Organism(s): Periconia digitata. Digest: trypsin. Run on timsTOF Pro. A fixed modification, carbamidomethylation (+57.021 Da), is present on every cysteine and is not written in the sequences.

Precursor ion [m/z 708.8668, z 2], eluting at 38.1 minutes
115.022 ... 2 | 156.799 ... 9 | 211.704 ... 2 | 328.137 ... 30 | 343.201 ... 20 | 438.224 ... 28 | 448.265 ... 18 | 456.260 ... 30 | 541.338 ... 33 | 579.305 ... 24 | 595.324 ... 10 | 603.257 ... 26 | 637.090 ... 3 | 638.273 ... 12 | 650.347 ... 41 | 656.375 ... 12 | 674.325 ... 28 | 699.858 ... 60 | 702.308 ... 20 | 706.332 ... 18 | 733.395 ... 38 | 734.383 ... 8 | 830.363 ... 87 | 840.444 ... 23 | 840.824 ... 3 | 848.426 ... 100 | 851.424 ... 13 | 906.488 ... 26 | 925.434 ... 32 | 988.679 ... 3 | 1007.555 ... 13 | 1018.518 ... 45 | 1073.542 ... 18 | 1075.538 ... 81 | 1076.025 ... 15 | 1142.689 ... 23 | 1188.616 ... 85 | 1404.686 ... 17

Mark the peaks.
448.265 -> y4+; 733.395 -> y7+; 848.426 -> y8+; 1018.518 -> y10+; 1075.538 -> y11+; 1188.616 -> y12+; 840.444 -> b9+; 699.858 -> precursor-H2O++

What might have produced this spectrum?
  DLLGGLDGVEMAVK, probability 99%

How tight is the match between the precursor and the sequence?
The m/z should be 708.8738 in theory, so the error is -9.9 ppm.

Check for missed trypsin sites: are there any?
It has none.